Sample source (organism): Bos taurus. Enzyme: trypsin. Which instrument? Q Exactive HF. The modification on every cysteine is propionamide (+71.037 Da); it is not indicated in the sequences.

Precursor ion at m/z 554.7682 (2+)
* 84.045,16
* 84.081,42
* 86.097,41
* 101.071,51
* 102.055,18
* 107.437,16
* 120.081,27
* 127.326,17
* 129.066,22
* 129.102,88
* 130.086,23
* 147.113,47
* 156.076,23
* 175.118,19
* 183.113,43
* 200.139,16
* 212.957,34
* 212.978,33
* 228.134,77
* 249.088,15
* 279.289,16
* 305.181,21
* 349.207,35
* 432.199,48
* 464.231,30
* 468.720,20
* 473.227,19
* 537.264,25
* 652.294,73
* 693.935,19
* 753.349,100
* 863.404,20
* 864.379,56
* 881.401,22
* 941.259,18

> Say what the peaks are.
753.349 -> y7, 129.102 -> y1-H2O, 228.134 -> b3, 652.294 -> y6, 864.379 -> y8-NH3, 101.071 -> a2, 432.199 -> y8-H2O^2, 147.113 -> y1, 84.081 -> Imm-K-NH3, 349.207 -> y3, 464.231 -> y4, 130.086 -> y1-NH3, 881.401 -> y8, 129.066 -> b2, 84.045 -> Imm-Q-NH3, 200.139 -> a3

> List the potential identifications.
1. GAVQTGMDTTK (very high, 99%)

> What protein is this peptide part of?
Perilipin-4 (PLIN4, A0A3Q1LS93), residues 317 to 327.

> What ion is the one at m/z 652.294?
m/z 652.294, ion y6, the last 6 residues (GMDTTK), charge 1+.

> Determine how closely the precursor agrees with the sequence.
The error is -1.1 ppm relative to the theoretical m/z of 554.7688.